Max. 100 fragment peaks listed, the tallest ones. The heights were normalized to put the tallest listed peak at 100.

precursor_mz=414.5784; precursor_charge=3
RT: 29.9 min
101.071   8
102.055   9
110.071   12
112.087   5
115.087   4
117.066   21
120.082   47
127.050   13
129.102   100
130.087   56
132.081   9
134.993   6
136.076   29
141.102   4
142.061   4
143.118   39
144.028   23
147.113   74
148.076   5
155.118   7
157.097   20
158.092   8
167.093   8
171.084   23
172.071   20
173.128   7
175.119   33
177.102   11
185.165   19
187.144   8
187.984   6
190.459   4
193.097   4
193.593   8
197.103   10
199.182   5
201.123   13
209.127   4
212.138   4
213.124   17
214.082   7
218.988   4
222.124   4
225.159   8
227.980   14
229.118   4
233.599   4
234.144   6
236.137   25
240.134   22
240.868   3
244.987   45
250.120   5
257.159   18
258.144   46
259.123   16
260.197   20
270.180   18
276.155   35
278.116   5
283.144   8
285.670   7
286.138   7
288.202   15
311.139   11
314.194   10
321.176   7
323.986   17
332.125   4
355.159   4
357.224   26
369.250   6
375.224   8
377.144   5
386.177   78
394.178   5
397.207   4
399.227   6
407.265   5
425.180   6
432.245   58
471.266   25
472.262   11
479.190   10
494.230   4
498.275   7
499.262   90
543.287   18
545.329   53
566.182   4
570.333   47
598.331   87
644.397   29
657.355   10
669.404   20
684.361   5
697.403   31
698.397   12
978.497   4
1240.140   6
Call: [Carbamidomethyl]-GRDIVVLGVEK
ID confidence: 45%
Other contenders: GRD[Carbamidomethyl]IVVLGVEK, 25%
What each peak is under the best match: 102.055 [imm E] | 112.087 [imm R-NH3] | 129.102 [y1-H2O] | 130.087 [y1-NH3] | 147.113 [y1] | 193.593 [b3^2] | 258.144 [y2-H2O] | 270.180 [internal-VLG] | 276.155 [y2] | 286.138 [internal-GVE] | 369.250 [internal-VVLG] | 375.224 [y3] | 386.177 [b3] | 432.245 [y4] | 471.266 [a4] | 499.262 [b4] | 545.329 [y5] | 570.333 [a5] | 598.331 [b5] | 644.397 [y6] | 669.404 [a6] | 697.403 [b6]

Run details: The sample originates from Homo sapiens. RIPA/IP buffer lysis, anti-Flag M2 magnetic bead pull-down, 3xFlag peptide elution, reduction, alkylation, trypsin digestion, C18 desalting; LC-MS/MS on Q Exactive. Sample details: strain: U2OS; material: cells; genotype: stable expression of 3xFlag-tagged C3orf33; treatment: anti-Flag affinity purification; medium: DMEM high glucose with 10% FBS; extract: anti-Flag bead eluate (3xFlag peptide competition). Proteolytic enzyme: trypsin. The instrument used was Q Exactive.